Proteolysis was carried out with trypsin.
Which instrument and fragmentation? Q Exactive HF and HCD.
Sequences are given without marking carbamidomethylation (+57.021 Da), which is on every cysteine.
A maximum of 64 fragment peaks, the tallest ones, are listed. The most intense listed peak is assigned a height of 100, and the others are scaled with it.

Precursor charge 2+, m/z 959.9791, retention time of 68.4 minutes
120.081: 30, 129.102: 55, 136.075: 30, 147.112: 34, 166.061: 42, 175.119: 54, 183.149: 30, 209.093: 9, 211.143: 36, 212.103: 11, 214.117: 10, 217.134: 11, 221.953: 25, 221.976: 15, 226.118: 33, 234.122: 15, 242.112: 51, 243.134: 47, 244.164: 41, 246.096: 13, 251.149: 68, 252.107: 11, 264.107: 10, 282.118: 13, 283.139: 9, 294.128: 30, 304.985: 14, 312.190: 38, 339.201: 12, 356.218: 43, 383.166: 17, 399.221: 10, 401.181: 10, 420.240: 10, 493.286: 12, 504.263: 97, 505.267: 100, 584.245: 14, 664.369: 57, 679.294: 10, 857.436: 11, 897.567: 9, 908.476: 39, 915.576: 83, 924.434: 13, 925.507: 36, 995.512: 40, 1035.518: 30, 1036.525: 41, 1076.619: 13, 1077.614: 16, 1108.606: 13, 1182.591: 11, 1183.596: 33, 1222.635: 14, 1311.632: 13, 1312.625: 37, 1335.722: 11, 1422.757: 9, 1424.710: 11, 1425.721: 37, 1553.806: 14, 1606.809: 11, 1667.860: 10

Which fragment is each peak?
147.11 = y1; 420.24 = y4; 664.37 = y6; 908.48 = y8; 995.51 = y9; 1108.61 = y10; 1222.64 = y11; 1335.72 = y12; 1422.76 = y13; 282.12 = b3; 383.17 = b4; 584.25 = b6; 924.43 = b9; 129.10 = y1-H2O; 264.11 = b3-H2O; 120.08 = Imm-F

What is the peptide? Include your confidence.
GSHTNSINISPFPFSSVK (prob. 99%)
Looks chimeric with: IHNKLEFPQIIYMDR, charge 2, m/z 959.00; its peaks: 175.12 = y1; 251.15 = b2; 493.29 = b4; 1035.52 = y8; 1182.59 = y9; 1311.63 = y10; 1424.71 = y11